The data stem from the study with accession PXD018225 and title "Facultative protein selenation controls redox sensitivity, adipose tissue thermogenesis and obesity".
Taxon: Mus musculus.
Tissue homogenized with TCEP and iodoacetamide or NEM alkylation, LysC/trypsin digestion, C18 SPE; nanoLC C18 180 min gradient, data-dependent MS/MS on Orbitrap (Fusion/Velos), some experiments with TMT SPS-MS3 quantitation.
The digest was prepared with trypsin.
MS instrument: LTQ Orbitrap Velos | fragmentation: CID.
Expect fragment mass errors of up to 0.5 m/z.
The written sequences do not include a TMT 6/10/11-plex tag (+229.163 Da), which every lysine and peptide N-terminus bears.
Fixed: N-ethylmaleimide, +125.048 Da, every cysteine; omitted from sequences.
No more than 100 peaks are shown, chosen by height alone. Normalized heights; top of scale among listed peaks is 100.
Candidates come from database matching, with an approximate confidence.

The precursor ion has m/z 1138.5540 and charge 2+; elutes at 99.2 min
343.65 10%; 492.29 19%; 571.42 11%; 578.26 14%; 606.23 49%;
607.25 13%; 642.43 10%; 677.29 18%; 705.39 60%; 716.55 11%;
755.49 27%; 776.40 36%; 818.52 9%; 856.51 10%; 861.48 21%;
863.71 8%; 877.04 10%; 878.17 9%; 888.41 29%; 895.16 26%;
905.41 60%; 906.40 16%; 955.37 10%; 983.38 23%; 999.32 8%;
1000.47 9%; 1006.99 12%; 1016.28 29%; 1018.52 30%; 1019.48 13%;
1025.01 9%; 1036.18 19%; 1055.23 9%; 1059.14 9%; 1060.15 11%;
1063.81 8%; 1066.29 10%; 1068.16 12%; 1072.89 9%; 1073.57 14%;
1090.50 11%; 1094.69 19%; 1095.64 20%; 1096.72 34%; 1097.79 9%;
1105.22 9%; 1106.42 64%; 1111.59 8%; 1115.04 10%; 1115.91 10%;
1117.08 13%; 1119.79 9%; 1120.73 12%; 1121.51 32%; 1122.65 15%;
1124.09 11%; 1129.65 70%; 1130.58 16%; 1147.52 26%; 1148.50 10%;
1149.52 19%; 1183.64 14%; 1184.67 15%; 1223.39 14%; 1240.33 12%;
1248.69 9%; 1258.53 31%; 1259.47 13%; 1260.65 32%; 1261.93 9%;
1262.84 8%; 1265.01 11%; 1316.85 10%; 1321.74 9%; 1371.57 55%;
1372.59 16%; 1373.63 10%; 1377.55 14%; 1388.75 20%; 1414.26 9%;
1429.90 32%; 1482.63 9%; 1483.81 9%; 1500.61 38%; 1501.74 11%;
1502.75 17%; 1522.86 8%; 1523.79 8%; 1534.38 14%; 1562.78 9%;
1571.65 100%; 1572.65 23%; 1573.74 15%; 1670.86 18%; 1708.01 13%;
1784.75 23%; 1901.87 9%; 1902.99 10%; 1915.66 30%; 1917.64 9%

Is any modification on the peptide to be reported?
None.

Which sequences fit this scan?
MMNVAELELQNCELER (firm, 99%)

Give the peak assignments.
b2 at 492.29; a3 at 578.26; b3 at 606.23; b3 M+1 at 607.25; a4 at 677.29; b4 at 705.39; b5 at 776.40; b6-NH3 or y6 at 888.41; b6 at 905.41; b6 M+1 at 906.40; y7-NH3 at 999.32; b7-H2O at 1000.47; y7 at 1016.28; b7 at 1018.52; b7 M+1 at 1019.48; parent-H2O 2+ at 1129.65; b8 at 1147.52; b8 M+1 at 1148.50; y9 at 1258.53; y9 M+1 at 1259.47; b9 at 1260.65; y10 at 1371.57; y10 M+1 at 1372.59; b10 at 1388.75; y11-H2O at 1482.63; y11-H2O M+1 at 1483.81; y11 at 1500.61; y11 M+1 at 1501.74; b11 at 1502.75; y12 at 1571.65; y12 M+1 at 1572.65; y13 at 1670.86; y14 at 1784.75